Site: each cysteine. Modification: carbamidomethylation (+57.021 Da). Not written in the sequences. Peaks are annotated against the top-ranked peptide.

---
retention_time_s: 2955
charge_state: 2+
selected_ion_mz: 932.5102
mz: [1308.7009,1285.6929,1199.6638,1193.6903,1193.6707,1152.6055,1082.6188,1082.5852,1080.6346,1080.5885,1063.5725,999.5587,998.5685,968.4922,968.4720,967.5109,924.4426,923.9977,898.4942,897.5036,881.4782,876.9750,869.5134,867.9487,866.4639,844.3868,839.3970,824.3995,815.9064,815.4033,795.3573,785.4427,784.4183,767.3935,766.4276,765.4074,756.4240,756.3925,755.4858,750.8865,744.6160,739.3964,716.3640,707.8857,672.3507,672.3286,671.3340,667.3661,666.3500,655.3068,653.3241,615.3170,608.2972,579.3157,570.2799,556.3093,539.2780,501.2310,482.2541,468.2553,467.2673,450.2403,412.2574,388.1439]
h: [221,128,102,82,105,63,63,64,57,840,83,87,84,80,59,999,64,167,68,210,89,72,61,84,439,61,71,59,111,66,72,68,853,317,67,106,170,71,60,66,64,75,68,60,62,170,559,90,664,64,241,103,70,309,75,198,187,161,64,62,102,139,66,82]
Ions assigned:
- 967.5109: y9
- 1080.5885: y10 +I
- 1193.6903: y11 +I
- 1308.7009: y12 +N[+0.9840]
- 556.3093: b6
- 671.3340: b7 +N[+0.9840]
- 784.4183: b8 +I
- 897.5036: b9 +I
- 1063.5725: y10-NH3
- 467.2673: b5-H2O
- 539.2780: b6-NH3
- 653.3241: b7-H2O
- 767.3935: b8-NH3
- 756.4240: a8
- 923.9977: precursor-NH3^2
Match: SQVGLAN[+0.9840]IIFFGIQ[+0.9840]AVGK (confidence 60%)
Measured neutral mass: 1863.006 Da

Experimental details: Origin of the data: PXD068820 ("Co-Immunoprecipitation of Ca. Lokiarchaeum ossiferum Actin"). This one is from Candidatus Lokiarchaeum ossiferum. The protease here was trypsin. The spectra were recorded on timsTOF HT.